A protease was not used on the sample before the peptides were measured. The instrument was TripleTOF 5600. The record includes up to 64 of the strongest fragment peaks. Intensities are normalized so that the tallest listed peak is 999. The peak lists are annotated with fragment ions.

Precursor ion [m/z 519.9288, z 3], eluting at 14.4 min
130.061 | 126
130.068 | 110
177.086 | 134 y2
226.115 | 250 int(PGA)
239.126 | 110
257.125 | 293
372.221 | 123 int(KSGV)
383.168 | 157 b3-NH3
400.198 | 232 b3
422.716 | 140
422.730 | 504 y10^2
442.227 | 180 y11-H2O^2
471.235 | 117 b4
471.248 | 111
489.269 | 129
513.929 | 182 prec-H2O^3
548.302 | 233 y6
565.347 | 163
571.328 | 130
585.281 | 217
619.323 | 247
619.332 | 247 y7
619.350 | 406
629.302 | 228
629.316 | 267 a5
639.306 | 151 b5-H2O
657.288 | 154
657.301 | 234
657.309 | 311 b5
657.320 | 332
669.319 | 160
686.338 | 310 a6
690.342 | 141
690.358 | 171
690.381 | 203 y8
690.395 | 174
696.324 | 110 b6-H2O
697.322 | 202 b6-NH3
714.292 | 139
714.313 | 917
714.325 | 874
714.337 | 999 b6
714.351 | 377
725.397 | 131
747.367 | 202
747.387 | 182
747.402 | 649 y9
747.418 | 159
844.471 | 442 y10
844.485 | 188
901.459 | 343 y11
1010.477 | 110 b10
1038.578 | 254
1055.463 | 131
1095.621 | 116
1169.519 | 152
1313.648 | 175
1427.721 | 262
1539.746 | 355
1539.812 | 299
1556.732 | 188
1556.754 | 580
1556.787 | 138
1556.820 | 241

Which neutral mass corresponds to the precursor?
Multiplying (m/z − 1.00728) by 3 gives a neutral mass of 1556.765 Da.

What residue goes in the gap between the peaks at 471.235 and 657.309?
The observed gap, 186.074, agrees with the residue mass of tryptophan (W), 186.079.

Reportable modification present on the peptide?
Negative.

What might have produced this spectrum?
QRDAWGPGAAKSGVGT - 0.99

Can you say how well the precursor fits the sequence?
Computed m/z 519.9305, giving -3.2 ppm error.

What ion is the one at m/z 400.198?
mz=400.198; ion=b3; description=the first 3 residues (QRD), charge 1+